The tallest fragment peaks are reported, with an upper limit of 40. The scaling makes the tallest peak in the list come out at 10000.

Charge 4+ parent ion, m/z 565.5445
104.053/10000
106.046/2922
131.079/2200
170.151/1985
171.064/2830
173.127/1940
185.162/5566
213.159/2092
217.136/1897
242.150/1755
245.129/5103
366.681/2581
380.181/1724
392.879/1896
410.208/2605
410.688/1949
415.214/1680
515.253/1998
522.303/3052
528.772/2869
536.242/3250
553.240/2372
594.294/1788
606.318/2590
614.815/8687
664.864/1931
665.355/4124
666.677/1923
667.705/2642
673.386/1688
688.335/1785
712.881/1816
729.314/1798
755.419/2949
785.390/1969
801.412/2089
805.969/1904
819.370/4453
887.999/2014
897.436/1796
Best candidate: LMNESLMLVTALNPHIGYDK, 0.90
Mods: none
Elemental formula: C100H163N25O30S2
Monoisotopic mass: 2258.1439 Da
Bonds covered: 7 of 19
Taxon: Homo sapiens
Fragment assignments: M immonium at 104.053; a2+ at 217.136; b2+ at 245.129; y6++ at 366.681; y11+++ at 410.208; y7++ at 415.214; y9++ at 528.772; y11-NH3++ at 606.318; y11++ at 614.815; b6+ at 688.335; b7+ at 819.370

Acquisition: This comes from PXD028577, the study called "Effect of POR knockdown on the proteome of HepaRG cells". In terms of species, the sample is from Homo sapiens. Conditions of this sample: strain: HepaRG; material: differentiated HepaRG cells; genotype: vector control. Proteins were cut into peptides with trypsin. Run on 6550 iFunnel Q-TOF LC/MS.